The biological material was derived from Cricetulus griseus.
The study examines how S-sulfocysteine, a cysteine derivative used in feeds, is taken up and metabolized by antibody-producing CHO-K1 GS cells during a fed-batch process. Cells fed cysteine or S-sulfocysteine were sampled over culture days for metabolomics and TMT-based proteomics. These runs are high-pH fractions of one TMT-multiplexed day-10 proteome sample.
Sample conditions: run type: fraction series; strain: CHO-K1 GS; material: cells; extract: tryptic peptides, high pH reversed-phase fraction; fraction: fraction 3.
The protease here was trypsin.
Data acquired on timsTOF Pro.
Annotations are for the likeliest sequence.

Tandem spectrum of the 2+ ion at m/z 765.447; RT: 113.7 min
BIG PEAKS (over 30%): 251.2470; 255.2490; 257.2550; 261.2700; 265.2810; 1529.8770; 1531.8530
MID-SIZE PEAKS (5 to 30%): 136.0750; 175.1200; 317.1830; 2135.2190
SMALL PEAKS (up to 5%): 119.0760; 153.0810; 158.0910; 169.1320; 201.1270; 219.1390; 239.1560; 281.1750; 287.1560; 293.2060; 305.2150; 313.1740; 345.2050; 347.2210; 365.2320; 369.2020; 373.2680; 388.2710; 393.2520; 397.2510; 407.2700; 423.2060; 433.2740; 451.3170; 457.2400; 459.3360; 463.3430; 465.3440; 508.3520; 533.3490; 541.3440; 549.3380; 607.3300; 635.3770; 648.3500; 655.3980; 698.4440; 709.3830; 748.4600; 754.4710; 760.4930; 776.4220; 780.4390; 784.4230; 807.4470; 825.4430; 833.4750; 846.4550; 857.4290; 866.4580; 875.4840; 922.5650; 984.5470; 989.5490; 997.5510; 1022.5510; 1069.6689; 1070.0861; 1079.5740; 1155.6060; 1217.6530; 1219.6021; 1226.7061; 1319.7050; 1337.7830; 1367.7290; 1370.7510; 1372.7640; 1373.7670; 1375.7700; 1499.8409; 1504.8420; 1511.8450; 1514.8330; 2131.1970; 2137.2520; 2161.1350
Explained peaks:
ion	m/z
y1 +K[TMTpro]	451.32
y3 +FG	655.40
y4 +V	754.47
y6 +DQ	997.55
b3 +[TMTpro]-DID	648.35
b4 +Q	776.42
b5 +V	875.48
b6 +F	1022.55
b7 +G	1079.57
precursor	1529.88
cleaved tag	305.22
Call: [TMTpro]-DIDQVFGK[TMTpro] - good
Mods: a TMTpro tag on the N-terminus and a TMTpro tag on K8; Elemental formula: C57[13C]14H114N12[15N]4O20; Intensity explained: 19%; Bonds covered: 6 of 7; From protein: DNA-binding protein SMUBP-2 (Ighmbp2, G3IEZ7); Measured neutral mass: 1528.879 Da; Residues the ladder does not order: D1-I2